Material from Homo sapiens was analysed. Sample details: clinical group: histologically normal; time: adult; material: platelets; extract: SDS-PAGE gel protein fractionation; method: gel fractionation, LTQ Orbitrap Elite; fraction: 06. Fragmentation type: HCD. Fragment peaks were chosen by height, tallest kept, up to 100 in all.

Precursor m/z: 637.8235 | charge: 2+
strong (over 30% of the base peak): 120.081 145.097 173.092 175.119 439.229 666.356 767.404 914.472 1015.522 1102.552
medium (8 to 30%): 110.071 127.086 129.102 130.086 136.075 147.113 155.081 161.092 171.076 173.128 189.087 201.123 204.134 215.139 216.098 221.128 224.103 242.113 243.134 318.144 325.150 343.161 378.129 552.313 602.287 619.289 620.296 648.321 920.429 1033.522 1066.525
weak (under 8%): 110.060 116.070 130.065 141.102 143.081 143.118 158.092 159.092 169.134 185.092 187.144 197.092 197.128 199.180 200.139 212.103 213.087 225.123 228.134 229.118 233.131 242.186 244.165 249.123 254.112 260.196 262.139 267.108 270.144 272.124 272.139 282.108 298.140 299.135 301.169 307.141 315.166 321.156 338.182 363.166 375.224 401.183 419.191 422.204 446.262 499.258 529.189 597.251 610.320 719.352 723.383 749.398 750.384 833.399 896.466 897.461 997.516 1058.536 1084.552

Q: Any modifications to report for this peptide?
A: None to report.

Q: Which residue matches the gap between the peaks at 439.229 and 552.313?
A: Gap 113.084: leucine or isoleucine (L/I), residue mass 113.084.

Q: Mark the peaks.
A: 175.119: y1; 338.182: y2; 439.229: y3; 552.313: y4; 666.356: y5; 767.404: y6; 914.472: y7; 1015.522: y8; 1102.552: y9; 173.092: b2; 158.092: y1-NH3; 321.156: y2-NH3; 422.204: y3-NH3; 749.398: y6-H2O; 750.384: y6-NH3; 896.466: y7-H2O; 997.516: y8-H2O; 499.258: y8-H2O^2; 155.081: b2-H2O; 242.113: b3-H2O; 343.161: b4-H2O; 920.429: b9-NH3; 145.097: a2; 161.092: int TS-CO; 171.076: int TS-H2O; 187.144: int IT-CO; 189.087: int TS; 197.128: int IT-H2O; 200.139: int NI-CO; 215.139: int IT; 216.098: int TN; 221.128: int TF-CO; 228.134: int NI; 249.123: int TF; 363.166: int FTN; 120.081: imm. F; 136.075: imm. Y

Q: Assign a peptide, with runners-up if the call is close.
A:
1) ATSTFTNITYR | 0.99